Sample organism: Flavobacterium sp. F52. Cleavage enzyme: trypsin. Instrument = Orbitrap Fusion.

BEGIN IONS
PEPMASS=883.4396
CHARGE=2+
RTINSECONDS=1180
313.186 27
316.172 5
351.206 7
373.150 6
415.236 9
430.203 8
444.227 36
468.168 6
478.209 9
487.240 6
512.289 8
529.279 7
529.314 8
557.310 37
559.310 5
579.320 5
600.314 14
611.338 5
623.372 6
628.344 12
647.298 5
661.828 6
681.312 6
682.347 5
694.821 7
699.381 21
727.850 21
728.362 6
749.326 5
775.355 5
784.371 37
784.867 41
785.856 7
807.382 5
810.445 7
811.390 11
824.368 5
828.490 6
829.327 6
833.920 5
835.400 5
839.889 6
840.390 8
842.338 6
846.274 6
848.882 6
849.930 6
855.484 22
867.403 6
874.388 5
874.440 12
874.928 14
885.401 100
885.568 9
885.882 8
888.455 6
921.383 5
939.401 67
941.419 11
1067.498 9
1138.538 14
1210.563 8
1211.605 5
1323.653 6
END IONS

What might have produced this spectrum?
VVNMIAAKPNYSSDEK, confident

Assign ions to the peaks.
[(478.209, "y4"), (842.338, "y7"), (939.401, "y8"), (1067.498, "y9"), (1138.538, "y10"), (661.828, "y12^2"), (784.371, "y14^2"), (313.186, "b3"), (444.227, "b4"), (557.310, "b5"), (628.344, "b6"), (699.381, "b7"), (921.383, "y8-H2O"), (775.355, "y14-H2O^2"), (682.347, "b7-NH3"), (810.445, "b8-NH3"), (529.314, "a5"), (874.440, "parent-H2O^2"), (874.928, "parent-NH3^2"), (784.867, "y14^2 isotope")]

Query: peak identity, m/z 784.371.
m/z 784.371 is due to y14^2, that is, the last 14 residues (NMIAAKPNYSSDEK), charge 2+.

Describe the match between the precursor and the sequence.
Compared with the calculated m/z (883.4431), the error amounts to -4.0 ppm.

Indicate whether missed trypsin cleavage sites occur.
None.